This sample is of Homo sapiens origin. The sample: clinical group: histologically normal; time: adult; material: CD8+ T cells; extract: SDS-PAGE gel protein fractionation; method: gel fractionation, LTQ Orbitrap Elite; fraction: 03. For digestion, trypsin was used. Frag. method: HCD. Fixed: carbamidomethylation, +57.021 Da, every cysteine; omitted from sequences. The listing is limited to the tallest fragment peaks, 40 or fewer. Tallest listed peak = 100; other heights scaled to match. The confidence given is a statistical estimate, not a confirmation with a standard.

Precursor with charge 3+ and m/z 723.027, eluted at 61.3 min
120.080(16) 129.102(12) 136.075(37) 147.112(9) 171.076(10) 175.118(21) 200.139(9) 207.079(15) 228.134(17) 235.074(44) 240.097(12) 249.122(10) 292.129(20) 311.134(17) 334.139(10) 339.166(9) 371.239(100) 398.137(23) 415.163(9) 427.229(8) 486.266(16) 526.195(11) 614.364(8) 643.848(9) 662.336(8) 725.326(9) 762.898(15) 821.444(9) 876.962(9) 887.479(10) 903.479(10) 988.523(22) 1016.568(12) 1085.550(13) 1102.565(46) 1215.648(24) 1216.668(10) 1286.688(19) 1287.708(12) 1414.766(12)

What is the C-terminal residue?
Arginine, R.

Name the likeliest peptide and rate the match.
#1 M(ox)SYQVQQAINTCLKDPVR - 0.99

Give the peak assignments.
175.118 -> y(1); 371.239 -> y(3); 486.266 -> y(4); 614.364 -> y(5); 887.479 -> y(7); 988.523 -> y(8); 1102.565 -> y(9); 1215.648 -> y(10); 1286.688 -> y(11); 643.848 -> y(11)++; 821.444 -> y(14)++; 235.074 -> b(2); 398.137 -> b(3); 526.195 -> b(4); 762.898 -> y(13)-H2O++; 876.962 -> y(15)-NH3++; 171.076 -> b(2)-CH4SO; 334.139 -> b(3)-CH4SO; 207.079 -> a(2); 200.139 -> internal-QV-CO; 228.134 -> internal-QV; 292.129 -> internal-YQ; 427.229 -> internal-VQQA; 136.075 -> imm Y

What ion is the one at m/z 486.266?
You are looking at y(4) at m/z 486.266, which corresponds to the last 4 residues (DPVR), charge 1+.

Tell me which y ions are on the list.
y1, y3, y4, y5, y7, y8, y9, y10, y11 and y14.

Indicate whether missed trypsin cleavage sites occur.
Missed cleavage count: 1; located after K14.